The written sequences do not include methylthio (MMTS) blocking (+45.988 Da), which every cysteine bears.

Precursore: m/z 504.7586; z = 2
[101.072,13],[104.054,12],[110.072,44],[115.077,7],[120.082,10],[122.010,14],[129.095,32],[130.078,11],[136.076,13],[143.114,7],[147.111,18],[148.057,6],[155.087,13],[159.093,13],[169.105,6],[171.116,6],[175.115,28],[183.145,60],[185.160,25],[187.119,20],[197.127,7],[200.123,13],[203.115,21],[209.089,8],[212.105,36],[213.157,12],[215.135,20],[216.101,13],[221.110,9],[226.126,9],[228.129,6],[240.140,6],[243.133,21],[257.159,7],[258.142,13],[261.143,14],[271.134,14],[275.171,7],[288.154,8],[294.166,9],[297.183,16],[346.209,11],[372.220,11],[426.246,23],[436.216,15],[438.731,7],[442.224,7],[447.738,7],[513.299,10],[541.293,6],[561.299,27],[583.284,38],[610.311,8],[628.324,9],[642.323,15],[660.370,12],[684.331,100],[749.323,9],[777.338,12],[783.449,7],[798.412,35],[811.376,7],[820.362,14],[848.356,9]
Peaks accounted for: immonium F at 120.082 | b3 at 212.105 | y4 at 436.216 | y8-H2O++ at 438.731 | y8++ at 447.738 | y5 at 583.284 | b7-H2O at 642.323 | y6 at 684.331
Proposed peptide: GGPITFSSSR (99%)
Explained intensity: 22%; Precursor neutral mass: 1007.503 Da; Stretches of unproven order: S7-R10
Looks chimeric with: MRPGVSCAVSQAQK (3+), giving y1 at 147.111 | y2 at 275.171 | y3 at 346.209 | b4 at 442.224 | b5 at 541.293 | y5 at 561.299 | b6 at 628.324 | y6 at 660.370 | b8 at 848.356

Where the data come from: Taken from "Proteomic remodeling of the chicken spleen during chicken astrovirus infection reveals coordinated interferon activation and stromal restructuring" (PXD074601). organism=Gallus gallus. The protease used was trypsin. These spectra were measured on Q Exactive.